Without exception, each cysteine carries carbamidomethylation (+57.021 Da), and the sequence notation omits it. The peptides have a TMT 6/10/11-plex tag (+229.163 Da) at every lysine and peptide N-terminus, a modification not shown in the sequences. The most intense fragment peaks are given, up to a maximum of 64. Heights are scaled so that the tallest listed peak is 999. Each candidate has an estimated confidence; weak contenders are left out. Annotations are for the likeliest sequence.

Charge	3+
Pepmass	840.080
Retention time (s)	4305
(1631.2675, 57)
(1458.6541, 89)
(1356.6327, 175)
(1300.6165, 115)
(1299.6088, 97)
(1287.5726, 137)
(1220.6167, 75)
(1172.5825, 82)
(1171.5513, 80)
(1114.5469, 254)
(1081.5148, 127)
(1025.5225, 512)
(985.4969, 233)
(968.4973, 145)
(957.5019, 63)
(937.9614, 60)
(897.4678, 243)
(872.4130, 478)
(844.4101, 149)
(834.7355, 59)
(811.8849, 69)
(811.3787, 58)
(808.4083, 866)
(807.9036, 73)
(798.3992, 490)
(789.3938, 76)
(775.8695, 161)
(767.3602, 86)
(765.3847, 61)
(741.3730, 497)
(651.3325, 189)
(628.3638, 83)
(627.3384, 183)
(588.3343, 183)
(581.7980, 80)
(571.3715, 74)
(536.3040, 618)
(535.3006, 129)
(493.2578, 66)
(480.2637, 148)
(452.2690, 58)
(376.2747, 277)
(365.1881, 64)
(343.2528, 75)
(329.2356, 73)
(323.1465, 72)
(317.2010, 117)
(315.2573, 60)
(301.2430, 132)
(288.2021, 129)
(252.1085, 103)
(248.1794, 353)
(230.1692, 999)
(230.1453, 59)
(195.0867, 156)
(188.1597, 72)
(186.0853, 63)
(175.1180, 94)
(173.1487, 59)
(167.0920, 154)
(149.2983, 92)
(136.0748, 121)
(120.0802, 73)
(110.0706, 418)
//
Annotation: 376.27: y1 +K, 536.30: y2 +C, 651.33: y3 +D, 798.40: y4 +F, 897.47: y5 +V, 968.50: y6 +A, 1025.52: y7 +G, 581.80: y8^2 +H, 767.36: y12^2, 317.20: b1 +S, 480.26: b2 +Y, 627.34: b3 +F, 741.37: b4 +N, 872.41: b5 +M, 985.50: b6 +I, 1114.55: b7 +E, 1171.55: b8 +G, 1299.61: b9 +Q, 1356.63: b10 +G, 775.87: b12^2 +HG, 811.38: b13^2 +A, 452.27: a2, 957.50: a6, 167.09: int(GH-28), 186.09: int(GQ), 195.09: int(GH), 252.11: int(GHG), 323.15: int(QGH), 110.07: imm(H), 120.08: imm(F), 136.07: imm(Y), 230.17: whole tag, 811.88: b13^2 isotope, 1300.62: b9 isotope
Possible peptides:
1. SYFNMIEGQGHGAVFDCK, very high, 99%
Modifications: only the fixed ones | Monoisotopic mass: 2517.2186 Da | Observed mass: 2517.218 Da

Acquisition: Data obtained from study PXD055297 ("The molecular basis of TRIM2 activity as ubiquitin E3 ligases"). The study's record names Homo sapiens and Mus musculus. Sample details: method: TMT isobaric labelling, high pH reversed-phase fractionation, nanoLC-MS/MS DDA; fraction: fraction 3. Digest: trypsin. Fragmentation by HCD.